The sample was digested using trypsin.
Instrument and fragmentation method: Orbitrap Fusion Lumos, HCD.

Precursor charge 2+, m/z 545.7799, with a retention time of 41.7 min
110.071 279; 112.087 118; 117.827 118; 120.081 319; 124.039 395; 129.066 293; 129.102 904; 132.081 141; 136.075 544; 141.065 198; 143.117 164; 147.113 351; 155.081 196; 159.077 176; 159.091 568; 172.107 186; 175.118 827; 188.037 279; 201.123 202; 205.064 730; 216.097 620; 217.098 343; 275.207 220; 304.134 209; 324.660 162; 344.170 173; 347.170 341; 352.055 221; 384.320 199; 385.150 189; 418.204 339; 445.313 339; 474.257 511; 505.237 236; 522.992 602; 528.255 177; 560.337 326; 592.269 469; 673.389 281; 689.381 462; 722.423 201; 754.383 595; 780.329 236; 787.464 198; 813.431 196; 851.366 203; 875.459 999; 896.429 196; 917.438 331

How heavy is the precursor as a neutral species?
1089.545 Da; that is (m/z − 1.00728) times 2.

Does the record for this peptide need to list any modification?
No, none.

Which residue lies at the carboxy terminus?
Lysine (K)

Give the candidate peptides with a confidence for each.
1) TNWEDGLKK (0.99)

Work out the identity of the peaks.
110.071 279 n/a; 112.087 118 n/a; 117.827 118 n/a; 120.081 319 n/a; 124.039 395 n/a; 129.066 293 n/a; 129.102 904 y1-H2O; 132.081 141 n/a; 136.075 544 n/a; 141.065 198 n/a; 143.117 164 n/a; 147.113 351 y1; 155.081 196 n/a; 159.077 176 n/a; 159.091 568 immonium W; 172.107 186 n/a; 175.118 827 n/a; 188.037 279 n/a; 201.123 202 n/a; 205.064 730 n/a; 216.097 620 b2; 217.098 343 n/a; 275.207 220 y2; 304.134 209 n/a; 324.660 162 n/a; 344.170 173 n/a; 347.170 341 n/a; 352.055 221 n/a; 384.320 199 n/a; 385.150 189 b3-NH3; 418.204 339 n/a; 445.313 339 y4; 474.257 511 n/a; 505.237 236 n/a; 522.992 602 n/a; 528.255 177 n/a; 560.337 326 y5; 592.269 469 n/a; 673.389 281 n/a; 689.381 462 y6; 722.423 201 n/a; 754.383 595 n/a; 780.329 236 n/a; 787.464 198 n/a; 813.431 196 n/a; 851.366 203 n/a; 875.459 999 y7; 896.429 196 n/a; 917.438 331 n/a

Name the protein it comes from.
Trifunctional UDP-glucose 4,6-dehydratase/UDP-4-keto-6-deoxy-D-glucose 3,5-epimerase/UDP-4-keto-L-rhamnose-reductase RHM2 (RHM2, Q9LPG6), residues 308 to 316 (shared; other genes: 1).

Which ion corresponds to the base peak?
The ion y7 gives the peak at m/z 875.459; it corresponds to the last 7 residues (WEDGLKK), charge 1+.